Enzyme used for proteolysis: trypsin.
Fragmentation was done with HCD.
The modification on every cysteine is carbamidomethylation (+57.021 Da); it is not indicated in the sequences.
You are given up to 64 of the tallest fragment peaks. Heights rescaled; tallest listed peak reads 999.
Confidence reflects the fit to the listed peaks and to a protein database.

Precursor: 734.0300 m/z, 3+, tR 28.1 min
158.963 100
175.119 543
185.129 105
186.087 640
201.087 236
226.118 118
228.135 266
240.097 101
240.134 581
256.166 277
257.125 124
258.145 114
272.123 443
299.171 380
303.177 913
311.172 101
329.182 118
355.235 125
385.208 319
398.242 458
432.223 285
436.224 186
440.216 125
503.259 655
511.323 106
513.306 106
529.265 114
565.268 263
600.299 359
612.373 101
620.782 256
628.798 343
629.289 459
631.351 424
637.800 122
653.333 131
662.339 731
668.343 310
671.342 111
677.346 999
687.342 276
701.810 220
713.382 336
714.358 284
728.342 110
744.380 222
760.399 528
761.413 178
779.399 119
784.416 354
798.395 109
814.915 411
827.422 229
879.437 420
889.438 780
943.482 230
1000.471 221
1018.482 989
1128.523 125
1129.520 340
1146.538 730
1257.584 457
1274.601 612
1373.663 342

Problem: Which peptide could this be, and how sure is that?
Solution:
- [+43.0058]-AAEKEAALVQQEEEKAEQR, high

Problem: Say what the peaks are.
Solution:
175.119,y_1
185.129,int. AL
186.087,b_2
201.087,int. AE
228.135,int. VQ
240.134,int. EK-H2O
256.166,int. AAL
257.125,int. QQ
258.145,int. EK
272.123,int. EAA
303.177,y_2
311.172,int. AEK-H2O
329.182,int. AEK
355.235,int. AALV
385.208,int. EAAL
432.223,y_3
503.259,y_4
565.268,y_9-NH3^2+
628.798,y_10-H2O^2+
629.289,y_10-NH3^2+
631.351,y_5
637.800,y_10^2+
687.342,y_11^2+
760.399,y_6
779.399,y_13^2+
814.915,y_14^2+
827.422,b_8
879.437,y_15^2+
889.438,y_7
943.482,y_16^2+
1000.471,y_8-H2O
1018.482,y_8
1128.523,y_9-H2O
1129.520,y_9-NH3
1146.538,y_9
1257.584,y_10-NH3
1274.601,y_10
1373.663,y_11

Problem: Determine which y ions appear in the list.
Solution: y1, y2, y3, y4, y5, y6, y7, y8, y9, y10, y11, y13, y14, y15 and y16.

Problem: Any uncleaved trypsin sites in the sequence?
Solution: 2, after K4 and K15.

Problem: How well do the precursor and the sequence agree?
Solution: Compared with the calculated m/z (734.0329), the error amounts to -3.9 ppm.

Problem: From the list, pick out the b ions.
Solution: b2 and b8.